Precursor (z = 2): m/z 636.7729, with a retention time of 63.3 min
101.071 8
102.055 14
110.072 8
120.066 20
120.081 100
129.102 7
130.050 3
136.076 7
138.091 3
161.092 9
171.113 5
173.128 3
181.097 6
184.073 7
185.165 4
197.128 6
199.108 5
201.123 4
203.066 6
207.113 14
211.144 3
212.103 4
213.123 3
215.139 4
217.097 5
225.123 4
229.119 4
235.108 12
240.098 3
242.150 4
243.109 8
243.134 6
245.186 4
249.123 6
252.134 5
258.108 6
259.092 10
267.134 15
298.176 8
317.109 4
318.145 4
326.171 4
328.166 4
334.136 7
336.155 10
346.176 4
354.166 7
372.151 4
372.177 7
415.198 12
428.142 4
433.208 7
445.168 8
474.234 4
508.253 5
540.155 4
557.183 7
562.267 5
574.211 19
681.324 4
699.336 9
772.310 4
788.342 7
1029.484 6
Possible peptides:
1) SDNQEPTFSFT (prob. 0.99)
Chemical formula: C55H77N13O22
Calculated monoisotopic mass: 1271.5306 Da
Precursor error: +0.5 ppm
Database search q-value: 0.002
Protein: Vitellogenin-6 (vit-6, P18948)
Precursor neutral mass: 1271.531 Da
Marked peaks: immonium Q (101.071), y1-H2O (102.055), y1 (120.066), immonium F (120.081), PT-CO internal (171.113), PT-H2O internal (181.097), PT internal (199.108), b2 (203.066), FS-CO internal (207.113), FS-H2O internal (217.097), FS internal (235.108), QE-H2O internal (240.098), NQ internal (243.109), y2-H2O (249.123), QE internal (258.108), y2 (267.134), b3 (317.109), PTF-H2O internal (328.166), y3-H2O (336.155), PTF internal (346.176), y3 (354.166), NQE internal (372.151), b4-NH3 (428.142), PTFS internal (433.208), b4 (445.168), b5-NH3 (557.183), b5 (574.211), y6-H2O (681.324), y6 (699.336), b7 (772.310)

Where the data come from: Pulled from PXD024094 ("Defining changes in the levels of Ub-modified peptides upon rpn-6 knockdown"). Taxonomy: Caenorhabditis elegans. The enzyme used for digestion was trypsin. Instrument and fragmentation method: Q Exactive HF, HCD.